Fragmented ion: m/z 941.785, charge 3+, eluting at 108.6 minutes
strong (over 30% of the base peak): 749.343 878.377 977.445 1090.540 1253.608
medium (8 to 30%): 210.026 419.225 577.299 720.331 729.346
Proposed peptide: LADC(+57.02)QEKDPALSELYIVEGDSAGGSAK [90%]
Monoisotopic mass: 2822.3280 Da; Bond coverage: 8 of 26
Peak labels: 977.445: y11 | 749.343: y9 | 878.377: y10 | 1253.608: y13 | 1090.540: y12 | 729.346: b13++ | 419.225: y5 | 720.331: b13-H2O++ | 577.299: y7

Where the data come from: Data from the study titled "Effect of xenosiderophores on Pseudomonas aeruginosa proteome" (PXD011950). Source organism: Pseudomonas aeruginosa PAO1. Sample conditions: strain: PAO1; material: cell lysate; medium: iron-starvation medium. The digesting enzyme was trypsin. These spectra were measured on Q Exactive.